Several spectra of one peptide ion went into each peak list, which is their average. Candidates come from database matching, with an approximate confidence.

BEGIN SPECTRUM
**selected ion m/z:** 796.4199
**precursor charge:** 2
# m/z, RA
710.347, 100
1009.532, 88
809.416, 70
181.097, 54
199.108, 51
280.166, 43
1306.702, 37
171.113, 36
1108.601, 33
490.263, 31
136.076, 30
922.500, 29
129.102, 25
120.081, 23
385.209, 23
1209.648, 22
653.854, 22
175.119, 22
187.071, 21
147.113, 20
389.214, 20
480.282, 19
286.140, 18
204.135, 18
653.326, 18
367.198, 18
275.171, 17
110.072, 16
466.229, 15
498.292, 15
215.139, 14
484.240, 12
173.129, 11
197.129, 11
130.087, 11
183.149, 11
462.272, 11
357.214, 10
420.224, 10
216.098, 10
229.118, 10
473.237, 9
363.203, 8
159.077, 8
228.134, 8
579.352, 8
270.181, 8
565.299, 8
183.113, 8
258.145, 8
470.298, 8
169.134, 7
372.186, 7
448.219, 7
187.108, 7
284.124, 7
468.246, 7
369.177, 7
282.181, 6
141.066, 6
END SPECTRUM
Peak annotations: y1-H2O at 129.102, y1-NH3 at 130.087, Y immonium at 136.076, y1 at 147.113, a2 at 159.077, int VP-CO at 169.134, int PT-CO at 171.113, int PT-H2O at 181.097, b2 at 187.071, y2-NH3 at 187.108, int VP at 197.129, int PT at 199.108, y2 at 204.135, int TN at 216.098, a3 at 258.145, int LVG at 270.181, y3 at 275.171, b3 at 286.140, int SLVG at 357.214, y4-NH3 at 372.186, int PTVS at 385.209, y4 at 389.214, b5-H2O at 466.229, y5-NH3 at 473.237, b5 at 484.240, y5 at 490.263, int PTVSL at 498.292, b6-H2O at 565.299, y6 at 653.326, y13(2+) at 653.854, y7 at 710.347, y8 at 809.416, y9 at 922.500, y10 at 1009.532, y11 at 1108.601, y12 at 1209.648, y13 at 1306.702
Peptide call: ADVPTVSLVGYTNAGK
Confidence in the match: 99%
Modifications: none
Monoisotopic mass: 1590.8253 Da
Intensity explained: 76%
Backbone bonds with an ion: 14 of 15
Taxon: Escherichia coli

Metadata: The sample comes from Escherichia coli. Dissociation method: HCD.